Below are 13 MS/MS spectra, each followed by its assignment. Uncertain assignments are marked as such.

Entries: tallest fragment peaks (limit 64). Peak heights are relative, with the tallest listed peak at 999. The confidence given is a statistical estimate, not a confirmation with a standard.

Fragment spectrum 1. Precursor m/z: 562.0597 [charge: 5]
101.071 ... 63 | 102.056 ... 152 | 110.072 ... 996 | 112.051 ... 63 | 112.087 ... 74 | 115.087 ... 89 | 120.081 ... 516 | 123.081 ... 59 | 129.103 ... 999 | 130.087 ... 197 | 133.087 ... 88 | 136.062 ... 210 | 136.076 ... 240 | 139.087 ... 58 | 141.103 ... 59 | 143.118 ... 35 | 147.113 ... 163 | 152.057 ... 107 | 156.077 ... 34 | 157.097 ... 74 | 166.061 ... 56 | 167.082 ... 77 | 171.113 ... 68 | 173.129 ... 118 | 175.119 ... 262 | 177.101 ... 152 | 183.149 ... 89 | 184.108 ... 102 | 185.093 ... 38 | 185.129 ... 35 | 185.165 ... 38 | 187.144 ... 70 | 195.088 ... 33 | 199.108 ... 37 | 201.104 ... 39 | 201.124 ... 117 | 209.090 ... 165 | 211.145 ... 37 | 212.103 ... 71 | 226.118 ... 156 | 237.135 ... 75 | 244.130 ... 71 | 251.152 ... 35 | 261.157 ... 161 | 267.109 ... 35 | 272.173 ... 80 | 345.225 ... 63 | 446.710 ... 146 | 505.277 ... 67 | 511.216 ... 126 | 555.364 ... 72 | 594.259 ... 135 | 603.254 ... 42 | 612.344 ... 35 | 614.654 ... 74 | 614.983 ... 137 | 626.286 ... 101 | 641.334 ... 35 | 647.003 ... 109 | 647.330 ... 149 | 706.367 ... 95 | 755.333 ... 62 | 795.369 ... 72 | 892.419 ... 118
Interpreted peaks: 147.113 [y1] | 261.157 [y2] | 795.369 [y6] | 892.419 [y7] | 446.710 [y7^2] | 129.103 [y1-18] | 130.087 [y1-17] | 244.130 [y2-17] | 226.118 [b2-17] | 272.173 [a3] | 101.071 [imm(Q)] | 102.056 [imm(E)] | 110.072 [imm(H)] | 112.087 [imm(R-17)] | 136.076 [imm(Y)]
Peptide call: NKGSTESLRPKDEPS(ph)AHPNYQENK
Assignment confidence: 30%
Competing matches: NKGS(ph)TESLRPKDEPSAHPNYQENK (prob. 10%); NKGSTES(ph)LRPKDEPSAHPNYQENK (prob. 10%); NKGST(ph)ESLRPKDEPSAHPNYQENK (prob. 5%)
These differ only in where the modification sits.
Measured neutral mass: 2805.262 Da

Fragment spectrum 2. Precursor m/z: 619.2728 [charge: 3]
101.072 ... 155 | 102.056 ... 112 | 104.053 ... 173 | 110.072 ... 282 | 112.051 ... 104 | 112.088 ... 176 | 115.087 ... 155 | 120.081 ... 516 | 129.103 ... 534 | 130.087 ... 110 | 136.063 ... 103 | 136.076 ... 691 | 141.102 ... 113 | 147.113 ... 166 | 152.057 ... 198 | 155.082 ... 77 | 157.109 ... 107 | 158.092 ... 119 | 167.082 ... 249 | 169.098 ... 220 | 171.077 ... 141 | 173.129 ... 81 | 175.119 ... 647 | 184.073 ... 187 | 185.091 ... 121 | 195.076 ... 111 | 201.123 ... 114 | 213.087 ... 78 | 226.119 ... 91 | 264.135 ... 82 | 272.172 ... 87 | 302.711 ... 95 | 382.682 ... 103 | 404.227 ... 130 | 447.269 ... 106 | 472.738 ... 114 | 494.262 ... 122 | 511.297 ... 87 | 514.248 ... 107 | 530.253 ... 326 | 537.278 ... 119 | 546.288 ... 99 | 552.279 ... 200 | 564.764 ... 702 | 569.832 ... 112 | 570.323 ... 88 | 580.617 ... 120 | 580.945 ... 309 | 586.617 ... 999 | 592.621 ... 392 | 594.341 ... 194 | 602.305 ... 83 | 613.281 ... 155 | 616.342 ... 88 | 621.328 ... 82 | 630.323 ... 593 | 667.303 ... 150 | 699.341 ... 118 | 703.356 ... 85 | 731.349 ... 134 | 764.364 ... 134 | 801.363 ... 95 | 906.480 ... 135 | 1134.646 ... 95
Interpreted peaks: 175.119 [y1] | 404.227 [y3] | 630.323 [y5] | 602.305 [b6] | 731.349 [b7] | 472.738 [b9^2] | 530.253 [b10^2] | 157.109 [y1-18] | 158.092 [y1-17] | 699.341 [y6-98] | 514.248 [y9-98^2] | 801.363 [y15-98^2] | 564.764 [b11-98^2] | 703.356 [a7] | 586.617 [parent-98^3] | 101.072 [imm(Q)] | 102.056 [imm(E)] | 112.088 [imm(R-17)] | 120.081 [imm(F)]
Peptide call: RSGPFGEGRDS(ph)PETQR
Assignment confidence: 99%
Molecular formula: C72H115N26O30P; Protein's organism: Neurospora crassa; Measured neutral mass: 1854.797 Da

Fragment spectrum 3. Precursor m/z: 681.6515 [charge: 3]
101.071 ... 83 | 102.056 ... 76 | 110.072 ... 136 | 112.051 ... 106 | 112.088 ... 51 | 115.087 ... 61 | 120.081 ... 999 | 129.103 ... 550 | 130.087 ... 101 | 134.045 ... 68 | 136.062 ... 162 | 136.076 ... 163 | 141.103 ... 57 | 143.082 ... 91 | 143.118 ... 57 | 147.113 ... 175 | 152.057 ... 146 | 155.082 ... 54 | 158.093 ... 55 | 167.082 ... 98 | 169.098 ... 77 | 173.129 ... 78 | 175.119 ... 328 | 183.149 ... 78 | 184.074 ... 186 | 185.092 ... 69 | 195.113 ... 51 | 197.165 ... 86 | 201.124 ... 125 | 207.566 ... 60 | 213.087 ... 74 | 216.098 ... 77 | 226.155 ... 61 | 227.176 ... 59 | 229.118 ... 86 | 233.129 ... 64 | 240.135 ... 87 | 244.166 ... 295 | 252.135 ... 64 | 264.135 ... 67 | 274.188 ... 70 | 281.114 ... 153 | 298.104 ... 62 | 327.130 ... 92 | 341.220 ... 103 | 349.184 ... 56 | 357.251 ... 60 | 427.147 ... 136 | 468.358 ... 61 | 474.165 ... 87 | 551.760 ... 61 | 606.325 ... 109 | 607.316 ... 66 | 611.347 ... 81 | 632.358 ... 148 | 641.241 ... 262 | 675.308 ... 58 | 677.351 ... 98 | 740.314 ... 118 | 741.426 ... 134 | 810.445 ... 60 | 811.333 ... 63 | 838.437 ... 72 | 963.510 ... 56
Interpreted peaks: 175.119 [y1] | 811.333 [y7] | 226.155 [b2] | 158.093 [y1-17] | 611.347 [b11-98^2] | 102.056 [imm(E)] | 112.088 [imm(R-17)]
Peptide call: KPS(ph)LRETPSRSPS(ph)VADR
Assignment confidence: 25%
Competing matches: KPSLRETPS(ph)RSPS(ph)VADR (prob. 15%); KPS(ph)LRETPSRS(ph)PSVADR (prob. 15%); KPSLRETPS(ph)RS(ph)PSVADR (prob. 10%)
These differ only in where the modification sits.
Measured neutral mass: 2041.933 Da

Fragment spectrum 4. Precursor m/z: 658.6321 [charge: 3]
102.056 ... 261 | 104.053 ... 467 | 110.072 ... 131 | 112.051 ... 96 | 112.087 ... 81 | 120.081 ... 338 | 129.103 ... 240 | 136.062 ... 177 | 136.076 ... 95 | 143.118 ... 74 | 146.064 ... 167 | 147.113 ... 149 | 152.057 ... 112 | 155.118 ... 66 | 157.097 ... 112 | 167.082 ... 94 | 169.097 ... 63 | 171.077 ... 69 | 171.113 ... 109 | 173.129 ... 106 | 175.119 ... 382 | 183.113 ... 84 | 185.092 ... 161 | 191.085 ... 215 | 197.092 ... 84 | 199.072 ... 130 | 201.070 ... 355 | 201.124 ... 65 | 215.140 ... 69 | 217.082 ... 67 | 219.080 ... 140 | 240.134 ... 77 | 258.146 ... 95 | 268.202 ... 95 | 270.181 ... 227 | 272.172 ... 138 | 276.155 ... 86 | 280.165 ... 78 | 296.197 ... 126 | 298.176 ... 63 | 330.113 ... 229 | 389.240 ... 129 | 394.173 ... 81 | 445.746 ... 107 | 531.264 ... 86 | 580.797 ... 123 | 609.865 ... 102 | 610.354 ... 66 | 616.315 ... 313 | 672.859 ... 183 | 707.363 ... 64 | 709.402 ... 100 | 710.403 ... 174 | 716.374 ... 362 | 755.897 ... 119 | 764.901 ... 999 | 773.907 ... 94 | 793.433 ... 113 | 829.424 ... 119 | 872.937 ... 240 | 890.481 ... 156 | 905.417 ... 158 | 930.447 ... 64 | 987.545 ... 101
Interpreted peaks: 175.119 [y1] | 219.080 [b2] | 905.417 [y9-98] | 531.264 [y10-98^2] | 580.797 [y11-98^2] | 616.315 [y12-98^2] | 672.859 [y13-98^2] | 716.374 [y14-98^2] | 764.901 [y15-98^2] | 829.424 [y16-98^2] | 872.937 [y17-98^2] | 201.070 [b2-18] | 330.113 [b3-18] | 191.085 [a2] | 143.118 [internal-AV-28] | 157.097 [internal-PS-28] | 167.082 [internal-PS-18] | 169.097 [internal-PA] | 171.113 [internal-AV] | 173.129 [internal-SL-28] | 183.113 [internal-SL-18] | 185.092 [internal-PS] | 199.072 [internal-SE-18] | 201.124 [internal-SL] | 217.082 [internal-SE] | 280.165 [internal-PSL-18] | 298.176 [internal-PSL] | 102.056 [imm(E)] | 104.053 [imm(M)] | 112.087 [imm(R-17)]
Peptide call: MSEPSLAVRPASS(ph)MSTSR
Assignment confidence: 40%
Competing matches: MSEPSLAVRPAS(ph)SMSTSR (prob. 35%); MSEPSLAVRPASSMS(ph)TSR (prob. 15%)
These differ only in where the modification sits.
Protein's organism: Neurospora crassa; Measured neutral mass: 1972.874 Da

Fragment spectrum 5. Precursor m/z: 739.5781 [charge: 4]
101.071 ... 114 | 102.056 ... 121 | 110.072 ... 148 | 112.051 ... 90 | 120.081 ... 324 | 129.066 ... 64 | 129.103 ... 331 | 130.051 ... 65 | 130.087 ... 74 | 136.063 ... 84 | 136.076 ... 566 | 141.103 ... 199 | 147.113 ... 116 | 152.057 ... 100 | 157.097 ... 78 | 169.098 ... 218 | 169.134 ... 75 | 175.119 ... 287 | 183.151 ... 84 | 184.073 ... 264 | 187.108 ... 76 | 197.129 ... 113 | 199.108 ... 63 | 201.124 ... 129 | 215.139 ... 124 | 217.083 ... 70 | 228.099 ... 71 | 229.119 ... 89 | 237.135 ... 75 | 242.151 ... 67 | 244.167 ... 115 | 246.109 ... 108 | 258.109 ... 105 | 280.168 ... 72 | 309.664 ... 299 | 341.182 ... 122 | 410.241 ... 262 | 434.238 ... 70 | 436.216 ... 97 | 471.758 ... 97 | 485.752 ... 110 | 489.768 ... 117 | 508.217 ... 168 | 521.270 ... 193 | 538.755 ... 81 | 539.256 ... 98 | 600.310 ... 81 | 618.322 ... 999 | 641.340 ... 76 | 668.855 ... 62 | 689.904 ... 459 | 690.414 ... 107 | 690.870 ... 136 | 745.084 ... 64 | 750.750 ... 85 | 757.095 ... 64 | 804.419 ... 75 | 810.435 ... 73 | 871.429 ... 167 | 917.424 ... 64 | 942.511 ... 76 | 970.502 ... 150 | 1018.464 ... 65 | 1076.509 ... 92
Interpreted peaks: 175.119 [y1] | 434.238 [y4] | 521.270 [y5] | 618.322 [y6] | 309.664 [y6^2] | 804.419 [y8] | 600.310 [y6-18] | 120.081 [b2-17^2] | 258.109 [internal-EAG] | 101.071 [imm(Q)] | 102.056 [imm(E)] | 136.076 [imm(Y)]
Peptide call: VRC(cam)ESEAGSQLQEFASEY(ph)SVPSTTGR
Assignment confidence: 20%
Competing matches: VRC(cam)ESEAGS(ph)QLQEFASEYSVPSTTGR (prob. 15%); VRC(cam)ES(ph)EAGSQLQEFASEYSVPSTTGR (prob. 15%); VRC(cam)ESEAGSQLQEFAS(ph)EYSVPSTTGR (prob. 10%)
These differ only in where the modification sits.
Measured neutral mass: 2954.283 Da

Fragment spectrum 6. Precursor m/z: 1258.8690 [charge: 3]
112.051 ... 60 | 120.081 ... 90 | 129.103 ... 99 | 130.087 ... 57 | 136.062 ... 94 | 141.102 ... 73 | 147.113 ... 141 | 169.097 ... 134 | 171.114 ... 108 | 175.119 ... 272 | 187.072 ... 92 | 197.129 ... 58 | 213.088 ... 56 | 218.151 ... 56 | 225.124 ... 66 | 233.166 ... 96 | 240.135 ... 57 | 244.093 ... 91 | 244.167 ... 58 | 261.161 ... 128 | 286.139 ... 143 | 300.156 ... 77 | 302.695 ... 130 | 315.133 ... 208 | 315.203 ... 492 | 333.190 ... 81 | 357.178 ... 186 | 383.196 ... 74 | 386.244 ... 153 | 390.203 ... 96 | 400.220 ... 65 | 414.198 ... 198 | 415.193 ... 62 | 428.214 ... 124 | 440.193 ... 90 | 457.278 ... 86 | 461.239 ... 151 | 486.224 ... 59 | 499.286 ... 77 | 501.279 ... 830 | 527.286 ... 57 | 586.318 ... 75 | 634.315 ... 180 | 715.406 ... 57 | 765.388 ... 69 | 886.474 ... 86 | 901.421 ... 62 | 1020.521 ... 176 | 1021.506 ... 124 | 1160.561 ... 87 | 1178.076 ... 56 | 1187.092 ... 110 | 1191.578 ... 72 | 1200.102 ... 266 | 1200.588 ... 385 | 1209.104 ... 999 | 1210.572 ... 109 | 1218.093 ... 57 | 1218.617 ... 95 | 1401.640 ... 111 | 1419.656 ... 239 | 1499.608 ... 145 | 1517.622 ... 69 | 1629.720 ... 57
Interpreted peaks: 175.119 [y1] | 333.190 [y3] | 501.279 [y5] | 715.406 [y7] | 886.474 [y9] | 261.161 [b2] | 390.203 [b3] | 461.239 [b4] | 233.166 [a2] | 240.135 [internal-PAA] | 244.093 [internal-EGG] | 300.156 [internal-EAV] | 120.081 [imm(F)]
Peptide call: FLEAVPNNNPS(ph)PSPDDEGGDPDENDADGNTIPAASR
Assignment confidence: 35%
Competing matches: FLEAVPNNNPSPS(ph)PDDEGGDPDENDADGNTIPAASR (prob. 25%)
These differ only in where the modification sits.
Measured neutral mass: 3773.585 Da

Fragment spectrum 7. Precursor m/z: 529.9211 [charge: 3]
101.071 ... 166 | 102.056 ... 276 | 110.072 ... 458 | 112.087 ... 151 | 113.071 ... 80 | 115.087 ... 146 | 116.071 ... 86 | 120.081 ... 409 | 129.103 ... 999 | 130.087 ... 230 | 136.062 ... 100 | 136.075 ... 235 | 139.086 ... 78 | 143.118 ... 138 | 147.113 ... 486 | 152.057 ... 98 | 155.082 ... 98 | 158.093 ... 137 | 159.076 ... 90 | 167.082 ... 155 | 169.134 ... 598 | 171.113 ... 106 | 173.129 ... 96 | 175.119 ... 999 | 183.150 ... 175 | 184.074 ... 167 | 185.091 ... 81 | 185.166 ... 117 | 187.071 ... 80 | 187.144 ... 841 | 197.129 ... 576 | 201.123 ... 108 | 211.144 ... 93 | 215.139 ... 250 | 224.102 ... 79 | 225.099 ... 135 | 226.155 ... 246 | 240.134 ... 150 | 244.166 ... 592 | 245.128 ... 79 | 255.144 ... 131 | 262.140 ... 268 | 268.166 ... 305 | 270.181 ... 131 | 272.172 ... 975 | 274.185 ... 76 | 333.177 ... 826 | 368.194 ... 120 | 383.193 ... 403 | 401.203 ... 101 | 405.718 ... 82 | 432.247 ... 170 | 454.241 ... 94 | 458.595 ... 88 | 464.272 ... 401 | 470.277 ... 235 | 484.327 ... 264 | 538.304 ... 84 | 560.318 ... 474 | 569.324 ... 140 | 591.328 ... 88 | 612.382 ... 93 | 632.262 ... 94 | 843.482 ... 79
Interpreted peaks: 175.119 [y1] | 274.185 [y2] | 484.327 [y4] | 612.382 [y5] | 225.099 [b2] | 158.093 [y1-17] | 101.071 [imm(Q)] | 110.072 [imm(H)] | 112.087 [imm(R-17)]
Peptide call: HSPSTAS(ph)LDQPLVR
Assignment confidence: 40%
Competing matches: HSPS(ph)TASLDQPLVR (prob. 25%); HSPST(ph)ASLDQPLVR (prob. 20%); HS(ph)PSTASLDQPLVR (prob. 5%)
These differ only in where the modification sits.
Protein's organism: Neurospora crassa; Measured neutral mass: 1586.741 Da

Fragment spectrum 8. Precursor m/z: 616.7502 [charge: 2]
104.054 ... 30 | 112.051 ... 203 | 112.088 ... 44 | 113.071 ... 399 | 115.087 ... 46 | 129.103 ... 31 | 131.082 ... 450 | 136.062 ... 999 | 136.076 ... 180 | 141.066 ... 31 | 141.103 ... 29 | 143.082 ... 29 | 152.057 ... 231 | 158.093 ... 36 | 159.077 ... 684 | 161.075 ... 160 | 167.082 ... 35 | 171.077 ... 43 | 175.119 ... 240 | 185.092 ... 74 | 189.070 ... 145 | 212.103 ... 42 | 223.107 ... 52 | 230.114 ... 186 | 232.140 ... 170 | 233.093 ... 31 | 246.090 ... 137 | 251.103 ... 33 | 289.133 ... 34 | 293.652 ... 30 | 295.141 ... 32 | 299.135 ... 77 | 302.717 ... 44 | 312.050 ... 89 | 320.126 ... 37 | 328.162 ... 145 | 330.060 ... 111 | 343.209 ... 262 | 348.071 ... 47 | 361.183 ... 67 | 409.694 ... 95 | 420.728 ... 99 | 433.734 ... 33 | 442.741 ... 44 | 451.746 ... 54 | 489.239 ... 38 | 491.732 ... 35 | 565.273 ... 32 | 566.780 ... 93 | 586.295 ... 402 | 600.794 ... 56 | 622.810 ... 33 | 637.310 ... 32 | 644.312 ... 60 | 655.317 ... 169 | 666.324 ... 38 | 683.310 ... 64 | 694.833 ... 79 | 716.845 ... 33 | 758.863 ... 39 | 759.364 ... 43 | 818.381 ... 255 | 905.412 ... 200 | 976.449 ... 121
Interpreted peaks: 175.119 [y1] | 232.140 [y2] | 361.183 [y3] | 489.239 [y4] | 586.295 [y5] | 293.652 [y5^2] | 159.077 [b2] | 230.114 [b3] | 158.093 [y1-17] | 655.317 [y6-98] | 328.162 [y6-98^2] | 818.381 [y7-98] | 409.694 [y7-98^2] | 905.412 [y8-98] | 976.449 [y9-98] | 141.066 [b2-18] | 212.103 [b3-18] | 299.135 [b4-18] | 131.082 [a2] | 115.087 [internal-AA-28] | 143.082 [internal-AA] | 223.107 [internal-SY-28] | 233.093 [internal-SY-18] | 251.103 [internal-SY] | 112.088 [imm(R-17)] | 136.076 [imm(Y)]
Peptide call: SAASYS(ph)PQEGR
Assignment confidence: 99%
Molecular formula: C47H74N15O22P; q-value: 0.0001; Protein's organism: Neurospora crassa; Measured neutral mass: 1231.486 Da

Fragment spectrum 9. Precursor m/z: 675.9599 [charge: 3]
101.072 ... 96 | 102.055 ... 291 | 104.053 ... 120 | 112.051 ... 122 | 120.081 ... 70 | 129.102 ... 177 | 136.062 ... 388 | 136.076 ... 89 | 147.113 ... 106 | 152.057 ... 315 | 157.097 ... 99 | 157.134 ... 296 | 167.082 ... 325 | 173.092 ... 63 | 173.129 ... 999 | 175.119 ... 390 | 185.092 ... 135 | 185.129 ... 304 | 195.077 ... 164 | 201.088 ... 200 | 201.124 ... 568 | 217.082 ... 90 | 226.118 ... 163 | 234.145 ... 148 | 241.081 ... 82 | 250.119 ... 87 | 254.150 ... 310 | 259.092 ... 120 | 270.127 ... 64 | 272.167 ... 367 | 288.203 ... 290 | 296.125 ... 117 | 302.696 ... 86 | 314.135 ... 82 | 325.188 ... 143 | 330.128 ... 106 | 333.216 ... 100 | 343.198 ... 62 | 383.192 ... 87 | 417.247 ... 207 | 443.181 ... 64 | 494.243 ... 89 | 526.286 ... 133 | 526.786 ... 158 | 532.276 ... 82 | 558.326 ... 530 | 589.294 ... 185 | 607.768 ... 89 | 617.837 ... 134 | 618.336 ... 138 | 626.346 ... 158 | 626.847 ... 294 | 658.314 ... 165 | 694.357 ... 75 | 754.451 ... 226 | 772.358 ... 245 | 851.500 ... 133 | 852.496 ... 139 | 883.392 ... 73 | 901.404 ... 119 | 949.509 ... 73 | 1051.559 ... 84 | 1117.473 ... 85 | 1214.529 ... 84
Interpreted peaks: 175.119 [y1] | 288.203 [y2] | 417.247 [y3] | 532.276 [y4] | 589.294 [y5] | 185.129 [b2] | 658.314 [y6-98] | 772.358 [y7-98] | 901.404 [y8-98] | 1117.473 [y10-98] | 1214.529 [y11-98] | 607.768 [y11-98^2] | 254.150 [b3-18] | 157.134 [a2] | 296.125 [internal-EPS-18] | 314.135 [internal-EPS] | 330.128 [internal-AEE] | 343.198 [internal-ASLA] | 443.181 [internal-EEPS] | 102.055 [imm(E)]
Peptide call: LASLAEEPSEENS(ph)GDELR
Assignment confidence: 95%
Molecular formula: C79H129N22O38P; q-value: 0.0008; Protein's organism: Neurospora crassa; Measured neutral mass: 2024.858 Da

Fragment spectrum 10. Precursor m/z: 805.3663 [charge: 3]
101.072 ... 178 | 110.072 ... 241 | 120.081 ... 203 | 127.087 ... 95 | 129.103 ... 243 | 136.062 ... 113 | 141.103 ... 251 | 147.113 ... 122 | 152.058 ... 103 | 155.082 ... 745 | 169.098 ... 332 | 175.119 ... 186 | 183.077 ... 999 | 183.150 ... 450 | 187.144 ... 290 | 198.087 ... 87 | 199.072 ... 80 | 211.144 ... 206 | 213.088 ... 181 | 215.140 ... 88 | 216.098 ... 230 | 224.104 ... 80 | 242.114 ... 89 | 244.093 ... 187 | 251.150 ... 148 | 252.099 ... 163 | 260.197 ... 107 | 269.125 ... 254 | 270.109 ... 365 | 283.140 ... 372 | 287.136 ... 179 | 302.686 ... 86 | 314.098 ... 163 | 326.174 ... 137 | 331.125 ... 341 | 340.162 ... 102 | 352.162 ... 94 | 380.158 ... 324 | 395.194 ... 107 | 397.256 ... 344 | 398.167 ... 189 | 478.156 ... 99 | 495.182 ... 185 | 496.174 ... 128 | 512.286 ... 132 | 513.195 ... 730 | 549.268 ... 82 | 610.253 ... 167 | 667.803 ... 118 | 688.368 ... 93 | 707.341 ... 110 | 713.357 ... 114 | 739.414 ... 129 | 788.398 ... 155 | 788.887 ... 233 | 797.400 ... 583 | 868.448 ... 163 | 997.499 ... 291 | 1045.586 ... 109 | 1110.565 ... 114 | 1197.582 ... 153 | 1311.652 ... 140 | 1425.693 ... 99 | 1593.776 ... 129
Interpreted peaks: 147.113 [y1] | 260.197 [y2] | 397.256 [y3] | 512.286 [y4] | 739.414 [y6] | 868.448 [y7] | 997.499 [y8] | 1110.565 [y9] | 1311.652 [y12] | 1425.693 [y13] | 713.357 [y13^2] | 1593.776 [y15] | 797.400 [y15^2] | 129.103 [y1-18] | 788.398 [y15-18^2] | 788.887 [y15-17^2] | 183.077 [b2-98] | 270.109 [b3-98] | 398.167 [b4-98] | 513.195 [b5-98] | 610.253 [b6-98] | 141.103 [internal-PA-28] | 169.098 [internal-PA] | 183.150 [internal-PI-28] | 198.087 [internal-SQ-18] | 211.144 [internal-PI] | 213.088 [internal-DP] | 216.098 [internal-SQ] | 244.093 [internal-QD] | 251.150 [internal-HL] | 269.125 [internal-ASQ-18] | 283.140 [internal-PAN] | 287.136 [internal-ASQ] | 326.174 [internal-DPI] | 331.125 [internal-SQD] | 340.162 [internal-PANG] | 101.072 [imm(Q)] | 110.072 [imm(H)]
Peptide call: (ac)-S(ph)ASQDPIPANGGSIEENLDHLK
Assignment confidence: 70%
Competing matches: (ac)-SAS(ph)QDPIPANGGSIEENLDHLK (prob. 30%)
These differ only in where the modification sits.
Protein's organism: Neurospora crassa; Measured neutral mass: 2413.077 Da

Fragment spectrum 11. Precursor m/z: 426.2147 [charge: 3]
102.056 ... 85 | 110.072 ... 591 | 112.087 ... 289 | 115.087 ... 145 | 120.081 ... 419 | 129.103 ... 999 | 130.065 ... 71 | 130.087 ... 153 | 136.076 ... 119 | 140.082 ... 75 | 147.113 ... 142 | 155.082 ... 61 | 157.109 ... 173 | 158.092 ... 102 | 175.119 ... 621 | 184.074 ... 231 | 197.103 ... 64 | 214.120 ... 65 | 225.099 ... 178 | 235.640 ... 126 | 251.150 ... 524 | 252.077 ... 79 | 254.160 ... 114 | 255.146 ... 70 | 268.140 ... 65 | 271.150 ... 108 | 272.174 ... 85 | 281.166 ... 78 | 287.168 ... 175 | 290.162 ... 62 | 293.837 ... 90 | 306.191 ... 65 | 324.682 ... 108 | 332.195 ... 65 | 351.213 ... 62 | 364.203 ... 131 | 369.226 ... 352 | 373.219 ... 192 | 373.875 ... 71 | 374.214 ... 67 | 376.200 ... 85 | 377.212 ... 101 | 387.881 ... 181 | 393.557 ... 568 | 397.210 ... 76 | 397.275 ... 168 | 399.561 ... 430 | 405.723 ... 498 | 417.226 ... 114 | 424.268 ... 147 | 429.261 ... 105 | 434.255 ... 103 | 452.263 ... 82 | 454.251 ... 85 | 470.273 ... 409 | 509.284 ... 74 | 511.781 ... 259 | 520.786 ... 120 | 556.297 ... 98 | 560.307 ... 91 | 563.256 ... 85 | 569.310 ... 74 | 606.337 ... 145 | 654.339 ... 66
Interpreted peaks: 175.119 [y1] | 272.174 [y2] | 369.226 [y3] | 254.160 [b2] | 417.226 [b3] | 287.168 [b4^2] | 364.203 [b6^2] | 157.109 [y1-18] | 158.092 [y1-17] | 255.146 [y2-17] | 351.213 [y3-18] | 452.263 [y4-98] | 509.284 [y5-98] | 606.337 [y6-98] | 511.781 [y9-98^2] | 556.297 [b4-17] | 405.723 [b7-98^2] | 454.251 [b8-98^2] | 393.557 [parent-98^3] | 112.087 [imm(R-17)] | 136.076 [imm(Y)]
Peptide call: RPYRPGT(ph)PPR
Assignment confidence: 99%
Molecular formula: C53H86N19O16P; Protein's organism: Neurospora crassa; Measured neutral mass: 1275.622 Da

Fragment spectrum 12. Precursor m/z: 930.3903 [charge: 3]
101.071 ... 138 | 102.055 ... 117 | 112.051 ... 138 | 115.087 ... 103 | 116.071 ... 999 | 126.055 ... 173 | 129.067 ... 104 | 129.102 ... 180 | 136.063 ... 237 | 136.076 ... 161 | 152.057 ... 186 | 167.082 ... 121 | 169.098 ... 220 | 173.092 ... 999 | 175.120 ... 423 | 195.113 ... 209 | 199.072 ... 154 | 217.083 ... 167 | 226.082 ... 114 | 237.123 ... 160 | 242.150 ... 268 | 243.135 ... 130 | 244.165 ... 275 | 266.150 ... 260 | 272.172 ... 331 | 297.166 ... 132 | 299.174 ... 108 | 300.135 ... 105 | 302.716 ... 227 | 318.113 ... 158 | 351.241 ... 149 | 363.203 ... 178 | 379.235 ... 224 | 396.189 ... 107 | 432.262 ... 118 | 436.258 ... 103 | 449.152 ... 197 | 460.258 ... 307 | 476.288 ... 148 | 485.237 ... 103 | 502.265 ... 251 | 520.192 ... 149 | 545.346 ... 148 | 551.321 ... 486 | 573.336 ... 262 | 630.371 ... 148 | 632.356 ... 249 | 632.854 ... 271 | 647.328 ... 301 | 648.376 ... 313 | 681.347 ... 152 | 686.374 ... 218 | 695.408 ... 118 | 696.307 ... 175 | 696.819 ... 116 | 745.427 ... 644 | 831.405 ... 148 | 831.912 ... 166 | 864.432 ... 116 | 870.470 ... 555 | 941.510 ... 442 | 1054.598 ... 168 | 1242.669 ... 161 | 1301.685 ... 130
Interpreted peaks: 116.071 [y1] | 173.092 [y2] | 551.321 [y6] | 648.376 [y7] | 745.427 [y8] | 242.150 [b2] | 299.174 [b3] | 266.150 [internal-PPA] | 363.203 [internal-PPPA] | 379.235 [internal-PPAL] | 436.258 [internal-PPALG] | 460.258 [internal-PPPPA] | 476.288 [internal-PPPAL] | 101.071 [imm(Q)] | 102.055 [imm(E)]
Peptide call: IQGQVAEES(ph)PEDS(ph)GNDEVPPPPALGP
Assignment confidence: 90%
Molecular formula: C112H175N29O50P2; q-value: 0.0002; Protein's organism: Neurospora crassa; Measured neutral mass: 2788.149 Da

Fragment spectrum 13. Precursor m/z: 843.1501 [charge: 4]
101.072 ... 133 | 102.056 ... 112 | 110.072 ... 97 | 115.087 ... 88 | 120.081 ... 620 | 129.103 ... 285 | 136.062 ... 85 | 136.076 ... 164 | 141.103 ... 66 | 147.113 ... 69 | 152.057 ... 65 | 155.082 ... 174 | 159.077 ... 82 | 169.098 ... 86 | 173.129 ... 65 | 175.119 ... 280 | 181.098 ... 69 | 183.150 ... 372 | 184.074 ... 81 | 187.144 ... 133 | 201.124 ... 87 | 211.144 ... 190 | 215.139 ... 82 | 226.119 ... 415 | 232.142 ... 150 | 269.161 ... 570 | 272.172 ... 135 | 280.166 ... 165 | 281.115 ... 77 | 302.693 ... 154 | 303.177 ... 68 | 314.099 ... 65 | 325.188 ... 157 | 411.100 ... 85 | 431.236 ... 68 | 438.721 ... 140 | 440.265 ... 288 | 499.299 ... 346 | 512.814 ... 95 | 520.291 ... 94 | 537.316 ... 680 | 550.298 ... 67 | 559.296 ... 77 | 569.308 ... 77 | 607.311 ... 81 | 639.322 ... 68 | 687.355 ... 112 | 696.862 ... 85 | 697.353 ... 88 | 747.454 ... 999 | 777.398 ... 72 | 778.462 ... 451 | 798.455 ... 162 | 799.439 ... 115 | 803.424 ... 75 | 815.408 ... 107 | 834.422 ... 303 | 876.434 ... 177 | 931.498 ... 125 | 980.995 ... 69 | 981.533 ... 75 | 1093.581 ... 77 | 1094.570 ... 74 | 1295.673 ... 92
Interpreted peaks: 175.119 [y1] | 272.172 [y2] | 440.265 [y4] | 537.316 [y5] | 269.161 [y5^2] | 747.454 [y7] | 226.119 [b2] | 325.188 [b3] | 520.291 [y5-17] | 550.298 [b5-18] | 803.424 [b15-98^2] | 101.072 [a1] | 102.056 [imm(E)]
Peptide call: QPVDKKPETGT(ph)IDLTGTDDEEDSAPLPPAPR
Assignment confidence: 25%
Competing matches: QPVDKKPET(ph)GTIDLTGTDDEEDSAPLPPAPR (prob. 25%); QPVDKKPETGTIDLT(ph)GTDDEEDSAPLPPAPR (prob. 20%); QPVDKKPETGTIDLTGTDDEEDS(ph)APLPPAPR (prob. 15%)
These differ only in where the modification sits.
Protein's organism: Neurospora crassa; Measured neutral mass: 3368.571 Da

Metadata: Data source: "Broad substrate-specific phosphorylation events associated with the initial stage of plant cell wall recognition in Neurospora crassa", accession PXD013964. The sample was sourced from Neurospora crassa. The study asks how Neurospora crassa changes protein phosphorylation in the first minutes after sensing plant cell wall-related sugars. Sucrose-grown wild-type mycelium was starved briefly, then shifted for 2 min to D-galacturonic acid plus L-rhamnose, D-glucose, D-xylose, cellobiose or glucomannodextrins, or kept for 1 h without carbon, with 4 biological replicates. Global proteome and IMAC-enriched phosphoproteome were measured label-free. Proteins were proteolysed with trypsin. Instrument: Q Exactive.